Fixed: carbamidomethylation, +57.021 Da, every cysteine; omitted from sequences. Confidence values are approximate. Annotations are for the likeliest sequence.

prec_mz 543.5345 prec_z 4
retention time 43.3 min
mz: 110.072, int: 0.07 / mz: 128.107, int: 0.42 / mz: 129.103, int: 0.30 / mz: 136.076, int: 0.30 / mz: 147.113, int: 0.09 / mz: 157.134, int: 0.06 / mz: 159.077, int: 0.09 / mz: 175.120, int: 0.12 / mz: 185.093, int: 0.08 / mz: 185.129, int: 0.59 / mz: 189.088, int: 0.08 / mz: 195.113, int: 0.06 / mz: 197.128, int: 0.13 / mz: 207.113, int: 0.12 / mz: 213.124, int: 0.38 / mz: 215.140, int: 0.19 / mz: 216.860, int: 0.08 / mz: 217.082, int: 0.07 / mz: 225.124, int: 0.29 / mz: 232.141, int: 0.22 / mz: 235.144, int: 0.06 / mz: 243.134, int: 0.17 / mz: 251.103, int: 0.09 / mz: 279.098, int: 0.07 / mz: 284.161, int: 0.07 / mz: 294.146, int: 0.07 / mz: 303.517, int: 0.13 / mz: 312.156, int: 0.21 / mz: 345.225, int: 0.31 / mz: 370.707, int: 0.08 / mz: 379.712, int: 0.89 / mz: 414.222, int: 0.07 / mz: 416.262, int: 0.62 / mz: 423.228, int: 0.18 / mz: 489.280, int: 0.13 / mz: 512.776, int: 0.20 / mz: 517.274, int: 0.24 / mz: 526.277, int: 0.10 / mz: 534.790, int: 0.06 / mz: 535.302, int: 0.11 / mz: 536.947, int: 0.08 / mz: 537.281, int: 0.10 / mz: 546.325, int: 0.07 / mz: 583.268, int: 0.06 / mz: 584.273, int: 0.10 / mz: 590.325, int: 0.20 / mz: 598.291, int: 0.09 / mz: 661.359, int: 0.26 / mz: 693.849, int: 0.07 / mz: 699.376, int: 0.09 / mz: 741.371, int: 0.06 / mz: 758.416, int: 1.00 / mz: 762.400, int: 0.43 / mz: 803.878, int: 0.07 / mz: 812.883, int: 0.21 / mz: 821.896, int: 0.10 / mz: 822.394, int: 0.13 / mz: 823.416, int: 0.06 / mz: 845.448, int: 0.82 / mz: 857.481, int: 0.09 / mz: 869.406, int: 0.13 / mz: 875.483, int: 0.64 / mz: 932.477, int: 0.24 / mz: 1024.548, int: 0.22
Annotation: 175.12 -> y1; 232.14 -> y2; 345.23 -> y3; 416.26 -> y4; 845.45 -> y9; 423.23 -> y9++; 821.90 -> b16++; 414.22 -> y9-H2O++; 598.29 -> b11-H2O++; 812.88 -> b16-H2O++; 110.07 -> H immonium; 136.08 -> Y immonium; 822.39 -> b16++ isotope
Peptide: ETGAKPEYVHTLN(deam)GSGLALGR
Match confidence: 80%

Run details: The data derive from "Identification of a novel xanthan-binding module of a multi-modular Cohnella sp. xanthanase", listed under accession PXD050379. Organism(s): Cohnella sp. The sample: strain: 56 VKM B-36720; genome: JAZDQE000000000; material: culture supernatant (secretome); extract: in-gel tryptic digest. Enzymatic digestion was performed using trypsin. The measurements used Q Exactive HF as the mass spectrometer and HCD for fragmentation.